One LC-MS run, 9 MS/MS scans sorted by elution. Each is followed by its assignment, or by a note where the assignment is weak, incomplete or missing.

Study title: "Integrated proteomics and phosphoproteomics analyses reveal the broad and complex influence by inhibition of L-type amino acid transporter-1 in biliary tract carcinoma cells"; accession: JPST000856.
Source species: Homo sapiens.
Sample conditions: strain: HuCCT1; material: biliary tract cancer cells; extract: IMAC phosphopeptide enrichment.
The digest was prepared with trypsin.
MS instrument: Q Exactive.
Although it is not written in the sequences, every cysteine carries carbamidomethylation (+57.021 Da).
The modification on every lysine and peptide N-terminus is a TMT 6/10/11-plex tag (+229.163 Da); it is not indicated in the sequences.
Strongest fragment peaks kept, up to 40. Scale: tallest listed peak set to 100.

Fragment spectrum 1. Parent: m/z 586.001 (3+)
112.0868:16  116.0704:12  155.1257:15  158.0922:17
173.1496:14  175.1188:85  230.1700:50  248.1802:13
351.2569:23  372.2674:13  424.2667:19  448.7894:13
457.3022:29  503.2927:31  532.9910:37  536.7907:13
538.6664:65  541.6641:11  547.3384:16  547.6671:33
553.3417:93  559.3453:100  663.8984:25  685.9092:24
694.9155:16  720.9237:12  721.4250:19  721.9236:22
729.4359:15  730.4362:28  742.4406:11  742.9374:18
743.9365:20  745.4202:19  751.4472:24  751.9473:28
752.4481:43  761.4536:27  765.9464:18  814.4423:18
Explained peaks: y1 +R = 175.1188; y4 +TNI = 503.2927; y6 +IE = 745.4202; b2^2 +KR = 372.2674; y1-17 = 158.0922; y7-98 = 814.4423; b4-98^2 = 457.3022; b8-98^2 = 685.9092; b9-98^2 = 742.4406; precursor-98^3 = 553.3417; imm R-17 = 112.0868; tag ion = 230.1700; b9-98^2 isotope = 742.9374
Peptide matches: {"KRTS[+79.9663]IETNIR": 0.90, "KRT[+79.9663]SIETNIR": 0.05}
These differ only in where the modification sits.
PTMs: phosphorylation on S4
Elemental formula: C66[13C]8H133N20[15N]2O24P
Measured neutral mass: 1754.981 Da

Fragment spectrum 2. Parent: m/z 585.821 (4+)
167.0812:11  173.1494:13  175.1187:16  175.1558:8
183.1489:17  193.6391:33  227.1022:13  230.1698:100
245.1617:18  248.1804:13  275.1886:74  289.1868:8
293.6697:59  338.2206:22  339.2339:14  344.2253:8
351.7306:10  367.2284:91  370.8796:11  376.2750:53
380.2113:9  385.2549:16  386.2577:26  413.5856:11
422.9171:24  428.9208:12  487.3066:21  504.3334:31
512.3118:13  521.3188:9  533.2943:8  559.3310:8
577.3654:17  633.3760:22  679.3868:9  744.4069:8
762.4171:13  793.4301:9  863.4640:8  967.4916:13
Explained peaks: y1 +K = 376.2750; y2 +Q = 504.3334; y3 +E = 633.3760; y4 +E = 762.4171; y5 +T = 863.4640; b1^2 +R = 193.6391; b5^3 = 380.2113; y2-17 = 487.3066; y4-18 = 744.4069; b3-98^2 = 293.6697; tag ion = 230.1698
Peptide matches: {"RMS[+79.9663]PKPELTEEQK": 0.99}
PTMs: phosphorylation on S3
Elemental formula: C90[13C]12H174N22[15N]3O32PS
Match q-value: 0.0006
Protein: Centrin-2 (CETN2, P41208)
Measured neutral mass: 2339.255 Da

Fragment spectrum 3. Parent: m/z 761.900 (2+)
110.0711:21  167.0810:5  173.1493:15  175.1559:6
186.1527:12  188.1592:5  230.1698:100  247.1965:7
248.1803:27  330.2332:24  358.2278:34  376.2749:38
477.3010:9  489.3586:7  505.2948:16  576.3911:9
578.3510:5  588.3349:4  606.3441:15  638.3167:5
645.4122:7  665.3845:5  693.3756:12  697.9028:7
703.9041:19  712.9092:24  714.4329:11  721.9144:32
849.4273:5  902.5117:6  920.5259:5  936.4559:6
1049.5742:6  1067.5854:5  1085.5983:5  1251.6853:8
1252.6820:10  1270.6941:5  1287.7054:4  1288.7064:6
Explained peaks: y1 +K = 376.2749; y2 +I = 489.3586; y3 +S = 576.3911; b1 +Q = 358.2278; b2 +F = 505.2948; b3 +T = 606.3441; b4 +S = 693.3756; y4-98 = 645.4122; y7-98 = 920.5259; y8-98 = 1067.5854; b3-18 = 588.3349; b6-98 = 849.4273; b7-98 = 936.4559; a1 = 330.2332; a2 = 477.3010; a3 = 578.3510; a4 = 665.3845; precursor-98^2 = 712.9092; tag ion = 230.1698
Peptide matches: {"QFTSSS[+79.9663]SIK": 0.75, "QFTSS[+79.9663]SSIK": 0.20}
These differ only in where the modification sits.
Protein: Keratin, type I cytoskeletal 17 (KRT17, Q04695)
Measured neutral mass: 1521.785 Da

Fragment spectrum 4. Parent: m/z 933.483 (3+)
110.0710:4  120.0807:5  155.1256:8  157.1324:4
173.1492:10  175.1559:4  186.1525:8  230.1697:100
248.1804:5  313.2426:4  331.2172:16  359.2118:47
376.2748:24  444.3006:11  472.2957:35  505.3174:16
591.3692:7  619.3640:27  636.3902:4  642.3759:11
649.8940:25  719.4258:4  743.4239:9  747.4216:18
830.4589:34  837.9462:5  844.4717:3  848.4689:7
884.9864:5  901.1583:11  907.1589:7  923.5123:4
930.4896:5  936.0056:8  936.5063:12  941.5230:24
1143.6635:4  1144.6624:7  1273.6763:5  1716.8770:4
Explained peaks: y1 +K = 376.2748; y2 +E = 505.3174; y3 +H = 642.3759; y4 +T = 743.4239; y5 +T = 844.4717; y6 +P = 941.5230; y7^2 +K = 649.8940; y10^2 +CTD = 837.9462; y12^2 +PV = 936.0056; b1 +E = 359.2118; b2 +L = 472.2957; b3 +F = 619.3640; b4 +Q = 747.4216; y6-18 = 923.5123; b5-98 = 830.4589; a1 = 331.2172; a2 = 444.3006; a3 = 591.3692; a4 = 719.4258; int PVCTDK = 930.4896; imm H = 110.0710; imm F = 120.0807; tag ion = 230.1697; y12^2 isotope = 936.5063
Peptide matches: {"ELFQT[+79.9663]PVCTDKPTTHEK": 0.98}
PTMs: phosphorylation on T5
Elemental formula: C112[13C]12H200N26[15N]3O39PS
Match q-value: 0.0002
Protein: Proliferation marker protein Ki-67 (MKI67, P46013)
Measured neutral mass: 2797.427 Da

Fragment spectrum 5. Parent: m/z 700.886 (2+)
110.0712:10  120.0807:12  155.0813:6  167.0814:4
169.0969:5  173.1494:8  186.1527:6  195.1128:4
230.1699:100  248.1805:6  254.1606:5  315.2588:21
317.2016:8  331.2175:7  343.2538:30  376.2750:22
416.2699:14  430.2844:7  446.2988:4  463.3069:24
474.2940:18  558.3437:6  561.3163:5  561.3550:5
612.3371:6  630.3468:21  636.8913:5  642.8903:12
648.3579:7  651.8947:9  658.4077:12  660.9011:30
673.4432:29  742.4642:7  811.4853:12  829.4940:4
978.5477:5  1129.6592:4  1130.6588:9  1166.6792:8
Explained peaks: y1 +K = 376.2750; y2 +S = 463.3069; y4 +PL = 673.4432; b1 +I = 343.2538; b2 +M = 474.2940; y5-98 = 742.4642; y6-98 = 829.4940; b4-98 = 630.3468; a1 = 315.2588; a2 = 446.2988; precursor-98^2 = 651.8947; tag ion = 230.1699
Peptide matches: {"IMSS[+79.9663]PLSK": 0.99}
PTMs: phosphorylation on S4
Elemental formula: C53[13C]8H108N11[15N]2O19PS
Measured neutral mass: 1399.757 Da

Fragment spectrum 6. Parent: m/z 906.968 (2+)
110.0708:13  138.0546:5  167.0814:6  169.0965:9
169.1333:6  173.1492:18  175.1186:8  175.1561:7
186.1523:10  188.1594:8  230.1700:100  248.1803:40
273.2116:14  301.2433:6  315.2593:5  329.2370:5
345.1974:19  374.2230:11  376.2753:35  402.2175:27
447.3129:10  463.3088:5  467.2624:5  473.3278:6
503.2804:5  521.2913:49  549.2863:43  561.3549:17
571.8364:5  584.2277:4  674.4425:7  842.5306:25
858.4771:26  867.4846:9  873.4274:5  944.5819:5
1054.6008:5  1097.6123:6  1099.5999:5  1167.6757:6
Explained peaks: y1 +K = 376.2753; y2 +A = 447.3129; y3 +N = 561.3549; y4 +L = 674.4425; y6 +PA = 842.5306; b1 +D = 345.1974; b2 +G = 402.2175; b3 +F = 549.2863; b7-98 = 873.4274; a2 = 374.2230; a3 = 521.2913; int PA = 169.0965; int PALNA = 467.2624; tag ion = 230.1700
Peptide matches: {"DGFPSGT[+79.9663]PALNAK": 0.70, "DGFPS[+79.9663]GTPALNAK": 0.25}
These differ only in where the modification sits.
Protein: Serine/threonine-protein kinase PAK 2 (PAK2, Q13177)
Measured neutral mass: 1811.921 Da

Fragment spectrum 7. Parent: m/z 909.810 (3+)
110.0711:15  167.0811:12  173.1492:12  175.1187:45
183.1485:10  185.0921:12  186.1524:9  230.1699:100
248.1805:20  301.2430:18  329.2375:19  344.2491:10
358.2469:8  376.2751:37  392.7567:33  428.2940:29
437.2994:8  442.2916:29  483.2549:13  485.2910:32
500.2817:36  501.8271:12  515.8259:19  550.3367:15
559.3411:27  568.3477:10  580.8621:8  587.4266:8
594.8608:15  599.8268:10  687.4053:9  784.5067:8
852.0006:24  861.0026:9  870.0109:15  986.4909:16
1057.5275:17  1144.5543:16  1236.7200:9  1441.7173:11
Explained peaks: y1 +R = 175.1187; y4 +PLD = 500.2817; y10 = 986.4909; y11 +A = 1057.5275; y12 +S = 1144.5543; y15 +PSL = 1441.7173; b1 +K = 587.4266; b2^2 +Q = 358.2469; y4-17 = 483.2549; b3-98 = 784.5067; b3-98^2 = 392.7567; b4-98^2 = 442.2916; b5-98^2 = 515.8259; b6-98^2 = 559.3411; b7-98^2 = 594.8608; int PS-18 = 167.0811; int PS = 185.0921; tag ion = 230.1699
Peptide matches: {"KQS[+79.9663]VFSAPSLSAGASAAEPLDR": 0.99}
PTMs: phosphorylation on S3
Elemental formula: C110[13C]8H194N29[15N]2O40P
Protein: Inositol 1,4,5-trisphosphate-gated calcium channel ITPR3 (ITPR3, Q14573)
Measured neutral mass: 2726.408 Da

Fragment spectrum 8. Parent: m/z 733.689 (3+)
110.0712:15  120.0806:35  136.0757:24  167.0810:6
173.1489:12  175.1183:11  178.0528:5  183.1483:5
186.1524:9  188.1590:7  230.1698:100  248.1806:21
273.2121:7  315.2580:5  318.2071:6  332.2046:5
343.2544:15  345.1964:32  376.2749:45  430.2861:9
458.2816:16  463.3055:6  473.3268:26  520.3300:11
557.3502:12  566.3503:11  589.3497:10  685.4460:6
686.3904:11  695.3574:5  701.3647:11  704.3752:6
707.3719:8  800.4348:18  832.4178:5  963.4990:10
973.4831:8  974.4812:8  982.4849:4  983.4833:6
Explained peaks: y1 +K = 376.2749; y2 +S = 463.3055; y3 +G = 520.3300; b1 +D = 345.1964; b2 +I = 458.2816; b3 +V = 557.3502; b4 +E = 686.3904; b5 +N = 800.4348; b6 +Y = 963.4990; y4-98 = 589.3497; y5-98 = 704.3752; a2 = 430.2861; imm F = 120.0806; imm Y = 136.0757; tag ion = 230.1698
Peptide matches: {"DIVENYFMRDS[+79.9663]GSK": 0.98}
PTMs: phosphorylation on S11
Elemental formula: C87[13C]8H150N21[15N]2O32PS
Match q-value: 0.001
Protein: Transcription intermediary factor 1-beta (TRIM28, Q13263)
Measured neutral mass: 2198.045 Da

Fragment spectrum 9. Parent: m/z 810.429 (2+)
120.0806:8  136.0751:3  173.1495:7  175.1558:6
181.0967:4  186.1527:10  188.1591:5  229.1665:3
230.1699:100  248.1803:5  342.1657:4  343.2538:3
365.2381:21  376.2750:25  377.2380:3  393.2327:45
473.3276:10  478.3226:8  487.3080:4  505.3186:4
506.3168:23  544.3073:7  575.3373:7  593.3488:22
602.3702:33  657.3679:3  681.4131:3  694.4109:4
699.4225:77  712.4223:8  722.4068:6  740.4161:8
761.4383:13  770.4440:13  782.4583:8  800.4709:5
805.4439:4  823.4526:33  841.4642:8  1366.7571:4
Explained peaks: y1 +K = 376.2750; y2 +E = 505.3186; y3 +P = 602.3702; y4 +P = 699.4225; b1 +Y = 393.2327; b2 +L = 506.3168; b3 +S = 593.3488; b4 +F = 740.4161; y2-18 = 487.3080; y4-18 = 681.4131; y5-98 = 782.4583; b3-18 = 575.3373; b4-18 = 722.4068; b5-98 = 823.4526; a1 = 365.2381; a2 = 478.3226; a4 = 712.4223; precursor-98^2 = 761.4383; imm F = 120.0806; imm Y = 136.0751; tag ion = 230.1699
Peptide matches: {"YLSFT[+79.9663]PPEK": 0.98}
PTMs: phosphorylation on T5
Elemental formula: C68[13C]8H117N12[15N]2O22P
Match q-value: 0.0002
Protein: Serine/threonine-protein kinase PAK 2 (PAK2, Q13177)
Measured neutral mass: 1618.843 Da